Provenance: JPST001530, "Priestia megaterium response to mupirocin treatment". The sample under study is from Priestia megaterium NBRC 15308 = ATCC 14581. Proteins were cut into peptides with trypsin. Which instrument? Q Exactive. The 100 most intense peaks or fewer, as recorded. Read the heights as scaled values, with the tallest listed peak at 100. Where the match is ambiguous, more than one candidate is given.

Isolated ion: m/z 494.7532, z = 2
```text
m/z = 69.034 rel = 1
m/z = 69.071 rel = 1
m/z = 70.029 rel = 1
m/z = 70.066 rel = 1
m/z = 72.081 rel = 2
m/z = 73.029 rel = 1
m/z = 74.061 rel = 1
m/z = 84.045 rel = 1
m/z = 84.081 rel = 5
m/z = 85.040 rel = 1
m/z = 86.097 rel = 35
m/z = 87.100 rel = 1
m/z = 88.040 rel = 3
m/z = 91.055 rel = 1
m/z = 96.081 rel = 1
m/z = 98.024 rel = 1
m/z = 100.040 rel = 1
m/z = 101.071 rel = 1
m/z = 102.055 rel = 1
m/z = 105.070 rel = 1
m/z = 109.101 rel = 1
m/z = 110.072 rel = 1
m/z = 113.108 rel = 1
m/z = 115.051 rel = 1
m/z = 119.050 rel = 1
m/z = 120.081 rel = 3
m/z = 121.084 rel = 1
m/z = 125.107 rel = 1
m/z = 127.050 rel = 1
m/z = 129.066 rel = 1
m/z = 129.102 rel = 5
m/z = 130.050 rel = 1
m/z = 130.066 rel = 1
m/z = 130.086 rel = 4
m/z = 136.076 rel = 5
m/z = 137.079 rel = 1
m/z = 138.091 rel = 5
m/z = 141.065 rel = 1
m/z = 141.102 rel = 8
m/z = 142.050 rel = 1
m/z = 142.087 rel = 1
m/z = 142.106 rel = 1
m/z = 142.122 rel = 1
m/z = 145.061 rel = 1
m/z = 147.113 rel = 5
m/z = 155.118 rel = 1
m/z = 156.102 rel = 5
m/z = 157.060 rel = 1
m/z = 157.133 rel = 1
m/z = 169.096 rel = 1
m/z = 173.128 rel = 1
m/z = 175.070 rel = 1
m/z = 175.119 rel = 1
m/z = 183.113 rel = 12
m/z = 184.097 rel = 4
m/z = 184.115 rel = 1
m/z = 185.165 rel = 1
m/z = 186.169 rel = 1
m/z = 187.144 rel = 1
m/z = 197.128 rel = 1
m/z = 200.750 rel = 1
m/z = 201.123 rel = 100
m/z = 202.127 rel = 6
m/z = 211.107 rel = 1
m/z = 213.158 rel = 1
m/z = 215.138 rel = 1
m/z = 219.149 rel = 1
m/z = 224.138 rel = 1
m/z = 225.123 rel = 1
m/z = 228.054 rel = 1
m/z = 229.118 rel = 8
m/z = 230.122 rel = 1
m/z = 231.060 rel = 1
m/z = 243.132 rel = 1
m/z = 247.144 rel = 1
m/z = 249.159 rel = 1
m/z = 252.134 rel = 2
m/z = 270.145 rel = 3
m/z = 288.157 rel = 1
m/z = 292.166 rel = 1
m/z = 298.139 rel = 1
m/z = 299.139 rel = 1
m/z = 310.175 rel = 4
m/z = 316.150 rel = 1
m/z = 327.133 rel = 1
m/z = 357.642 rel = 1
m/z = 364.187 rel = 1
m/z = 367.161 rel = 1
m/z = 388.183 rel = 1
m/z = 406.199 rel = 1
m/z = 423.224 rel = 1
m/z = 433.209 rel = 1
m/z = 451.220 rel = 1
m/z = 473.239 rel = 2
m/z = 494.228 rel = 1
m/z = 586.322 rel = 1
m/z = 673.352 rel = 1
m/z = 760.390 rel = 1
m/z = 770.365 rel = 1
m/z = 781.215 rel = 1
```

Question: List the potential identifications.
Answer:
#1 DLSSLYYK: 99%

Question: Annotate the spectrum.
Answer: K-NH3 immonium = 84.081 | L/I immonium = 86.097 | L/I immonium iso1 = 87.100 | a1 = 88.040 | y1-H2O = 129.102 | y1-NH3 = 130.086 | Y immonium = 136.076 | Y immonium iso1 = 137.079 | y1 = 147.113 | int SS-H2O = 157.060 | int SS = 175.070 | a2 = 201.123 | a2 iso1 = 202.127 | b2-H2O = 211.107 | b2 = 229.118 | b2 iso1 = 230.122 | a3 = 288.157 | y2-H2O = 292.166 | b3-H2O = 298.139 | int YY-CO = 299.139 | y2 = 310.175 | b3 = 316.150 | int YY = 327.133 | int SLY = 364.187 | int SSLY = 451.220 | y3 = 473.239 | y4 = 586.322 | y5 = 673.352 | y6 = 760.390

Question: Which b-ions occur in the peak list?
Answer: b2 and b3.

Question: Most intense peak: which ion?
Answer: The signal at m/z 201.123 is annotated a2: the first 2 residues (DL), charge 1+, minus CO.